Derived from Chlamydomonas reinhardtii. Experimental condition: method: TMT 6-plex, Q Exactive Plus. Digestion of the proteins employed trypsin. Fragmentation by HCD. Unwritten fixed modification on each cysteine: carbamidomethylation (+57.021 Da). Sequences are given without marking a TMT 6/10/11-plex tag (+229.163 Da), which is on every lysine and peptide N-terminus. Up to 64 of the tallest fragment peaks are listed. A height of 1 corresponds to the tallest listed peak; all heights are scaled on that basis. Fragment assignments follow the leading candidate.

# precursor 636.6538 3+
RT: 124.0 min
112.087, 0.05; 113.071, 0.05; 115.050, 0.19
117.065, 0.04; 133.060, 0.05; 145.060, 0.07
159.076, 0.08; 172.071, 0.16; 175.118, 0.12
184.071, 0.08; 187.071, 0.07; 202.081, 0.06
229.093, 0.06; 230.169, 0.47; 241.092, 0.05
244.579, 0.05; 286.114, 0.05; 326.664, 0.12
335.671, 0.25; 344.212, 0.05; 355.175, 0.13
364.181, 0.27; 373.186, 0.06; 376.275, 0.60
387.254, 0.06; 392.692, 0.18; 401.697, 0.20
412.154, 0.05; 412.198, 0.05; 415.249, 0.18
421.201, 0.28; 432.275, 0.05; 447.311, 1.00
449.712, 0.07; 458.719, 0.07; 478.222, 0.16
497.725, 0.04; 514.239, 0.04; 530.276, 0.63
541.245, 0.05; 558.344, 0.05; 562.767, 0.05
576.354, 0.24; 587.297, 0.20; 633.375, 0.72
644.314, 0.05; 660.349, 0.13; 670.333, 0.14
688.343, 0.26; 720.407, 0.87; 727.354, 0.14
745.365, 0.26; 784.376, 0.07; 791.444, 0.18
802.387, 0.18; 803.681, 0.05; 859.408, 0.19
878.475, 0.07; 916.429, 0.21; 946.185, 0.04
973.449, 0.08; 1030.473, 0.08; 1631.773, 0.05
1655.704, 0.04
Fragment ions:
int(GG) 115.050
int(GS-28) 117.065
int(GS) 145.060
int(GT) 159.076
int(GGG) 172.071
int(GGS-18) 184.071
int(AD) 187.071
int(GGS) 202.081
int(GGGG) 229.093
intact tag 230.169
b2 344.212
y1 376.275
a3 387.254
b3 415.249
y2 447.311
b4 530.276
y3-18 558.344
y3 576.354
b5 587.297
y4 633.375
a6 660.349
b6-18 670.333
b6 688.343
y5 720.407
b7-18 727.354
b7 745.365
b8-18 784.376
y6 791.444
b8 802.387
b9 859.408
y7 878.475
b10 916.429
b11 973.449
b12 1030.473
Match: GGADGTGGGGGGSASGEAK, secure
Mods: only the fixed ones
Molecular formula: C70[13C]8H128N22[15N]2O31
Precursor error: +0.5 ppm
Cleavages seen: 17 of 18
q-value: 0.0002
Protein: AAA+ ATPase domain-containing protein (CHLRE_06g265950v5, A0A2K3DN16)
Residues: 5510-5528
Order not fixed by the main ion series: G1-G2